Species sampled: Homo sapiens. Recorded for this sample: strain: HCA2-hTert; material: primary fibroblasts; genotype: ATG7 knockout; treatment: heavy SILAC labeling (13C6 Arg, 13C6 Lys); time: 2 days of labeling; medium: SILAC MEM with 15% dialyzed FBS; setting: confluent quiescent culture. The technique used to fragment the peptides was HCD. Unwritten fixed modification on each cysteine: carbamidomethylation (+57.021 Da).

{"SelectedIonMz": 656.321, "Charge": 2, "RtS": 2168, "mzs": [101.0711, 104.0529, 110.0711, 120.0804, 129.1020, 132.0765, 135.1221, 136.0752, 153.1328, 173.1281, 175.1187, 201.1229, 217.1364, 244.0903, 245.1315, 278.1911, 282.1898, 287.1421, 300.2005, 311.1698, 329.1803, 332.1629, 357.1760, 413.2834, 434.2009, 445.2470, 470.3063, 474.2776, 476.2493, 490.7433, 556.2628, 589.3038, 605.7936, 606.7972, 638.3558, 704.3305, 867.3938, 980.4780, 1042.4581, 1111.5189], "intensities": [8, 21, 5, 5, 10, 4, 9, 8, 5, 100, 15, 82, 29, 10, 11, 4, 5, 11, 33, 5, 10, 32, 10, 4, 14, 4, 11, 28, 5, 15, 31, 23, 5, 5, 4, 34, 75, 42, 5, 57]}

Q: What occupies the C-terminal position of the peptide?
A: Arginine, written R.

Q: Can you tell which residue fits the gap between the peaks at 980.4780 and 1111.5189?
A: The observed gap, 131.0409, agrees with the residue mass of methionine (M), 131.0405.

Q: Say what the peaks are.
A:
175.1187 y1
474.2776 y4
589.3038 y5
704.3305 y6
867.3938 y7
434.2009 y7^2
980.4780 y8
490.7433 y8^2
1111.5189 y9
556.2628 y9^2
605.7936 y10^2
201.1229 b2
332.1629 b3
445.2470 b4
173.1281 a2
217.1364 int. ML-CO
245.1315 int. ML
104.0529 imm M
136.0752 imm Y

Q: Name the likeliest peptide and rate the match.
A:
* TVMLYDDGNKR (almost certain, 99%)

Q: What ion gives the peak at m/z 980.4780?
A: At m/z 980.4780 the ion is y8, which denotes the last 8 residues (LYDDGNKR), charge 1+.

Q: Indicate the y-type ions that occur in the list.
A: y1, y4, y5, y6, y7, y8, y9 and y10.

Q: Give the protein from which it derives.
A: Vasodilator-stimulated phosphoprotein (VASP, P50552), residues 12 to 22.